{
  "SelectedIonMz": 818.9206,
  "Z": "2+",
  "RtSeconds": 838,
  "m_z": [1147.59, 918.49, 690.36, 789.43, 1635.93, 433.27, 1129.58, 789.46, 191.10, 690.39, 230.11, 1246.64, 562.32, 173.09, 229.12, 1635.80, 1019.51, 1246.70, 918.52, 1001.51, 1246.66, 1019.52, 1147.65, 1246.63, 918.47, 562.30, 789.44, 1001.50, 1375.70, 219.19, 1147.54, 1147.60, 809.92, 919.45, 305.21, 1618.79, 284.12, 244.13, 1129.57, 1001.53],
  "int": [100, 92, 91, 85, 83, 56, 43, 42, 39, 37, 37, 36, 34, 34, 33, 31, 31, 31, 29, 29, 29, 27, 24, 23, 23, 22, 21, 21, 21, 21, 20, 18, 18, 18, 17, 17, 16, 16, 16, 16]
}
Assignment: (itraq8)-QEQVETQVEATA
How sure: 99%
Other candidates: -
Modifications: an iTRAQ 8-plex tag on the N-terminus
Monoisotopic mass: 1635.8258 Da
Precursor mass error: +0.5 ppm
Intensity explained: 53%
Bond coverage: 10 of 11
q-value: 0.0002
Protein: RING-type domain-containing protein (Ahy_B10g106212, A0A444XA30)
Species: Arachis hypogaea
Neutral mass: 1635.827 Da
Stretches of unproven order: T11-A12
Ions assigned:
- 191.10: y2
- 433.27: b1
- 562.32: b2
- 690.36: b3
- 789.44: b4
- 918.49: b5
- 1019.52: b6
- 1147.59: b7
- 1246.66: b8
- 1375.70: b9
- 173.09: y2-H2O
- 244.13: y3-H2O
- 1001.51: b6-H2O
- 1129.58: b7-H2O
- 809.92: parent-H2O++
- 229.12: internal VE
- 230.11: internal TQ
- 305.21: tag ion

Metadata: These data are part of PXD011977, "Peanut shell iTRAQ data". The material is from Arachis hypogaea. Sample details: run type: fraction series; material: shell; extract: high-pH reversed-phase peptide fraction; itraq channels: mixed treatment conditions. Proteins were subjected to digestion with trypsin. These spectra were measured on TripleTOF 5600.